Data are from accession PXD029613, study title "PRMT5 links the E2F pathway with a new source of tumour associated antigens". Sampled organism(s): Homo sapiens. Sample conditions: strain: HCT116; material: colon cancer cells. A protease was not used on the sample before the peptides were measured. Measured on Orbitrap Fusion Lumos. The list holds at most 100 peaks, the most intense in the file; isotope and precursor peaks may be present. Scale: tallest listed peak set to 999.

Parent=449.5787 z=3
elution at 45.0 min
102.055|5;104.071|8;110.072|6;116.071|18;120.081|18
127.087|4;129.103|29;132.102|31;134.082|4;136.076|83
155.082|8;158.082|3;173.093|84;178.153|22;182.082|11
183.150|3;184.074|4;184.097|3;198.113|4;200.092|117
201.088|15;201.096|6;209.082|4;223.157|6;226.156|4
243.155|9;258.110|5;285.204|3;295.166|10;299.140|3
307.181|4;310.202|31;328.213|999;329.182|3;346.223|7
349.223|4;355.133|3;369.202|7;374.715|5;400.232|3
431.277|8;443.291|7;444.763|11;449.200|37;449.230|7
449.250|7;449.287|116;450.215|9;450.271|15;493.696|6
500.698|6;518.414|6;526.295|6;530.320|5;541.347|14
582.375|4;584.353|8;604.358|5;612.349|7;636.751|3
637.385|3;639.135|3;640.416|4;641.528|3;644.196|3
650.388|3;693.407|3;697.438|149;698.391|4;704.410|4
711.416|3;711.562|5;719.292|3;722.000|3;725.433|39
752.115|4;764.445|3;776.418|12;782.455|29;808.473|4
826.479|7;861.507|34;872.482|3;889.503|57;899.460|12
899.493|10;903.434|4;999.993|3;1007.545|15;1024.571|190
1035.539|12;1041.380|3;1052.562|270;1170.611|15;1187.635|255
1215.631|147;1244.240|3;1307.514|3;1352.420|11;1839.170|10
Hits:
  KRDGRYIYYL (90%)
Modified residues: none | Formula: C63H95N17O16 | Precursor error: +0.0 ppm | Explained intensity: 34% | Cleavages seen: 7 of 9 | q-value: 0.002 | Protein match: ADP-ribose glycohydrolase OARD1 (OARD1, Q9Y530) | Stretches of unproven order: K1-R2, G4-R5
Annotation: 132.10 is y1, 136.08 is immonium Y, 285.20 is b2, 295.17 is y2, 307.18 is b5^2+, 400.23 is b3, 776.42 is b6, 861.51 is a7, 872.48 is b7-17, 889.50 is b7, 1024.57 is a8, 1035.54 is b8-17, 1052.56 is b8, 1187.64 is a9, 1215.63 is b9
Likely co-fragmented peptide: AEGVRVLGP, 2+, precursor 449.26. Ions: 116.07 is y1, 173.09 is y2, 201.09 is b2, 258.11 is b3, 541.35 is y5, 612.35 is b6, 640.42 is y6, 697.44 is y7, 725.43 is b7, 782.46 is b8, 826.48 is y8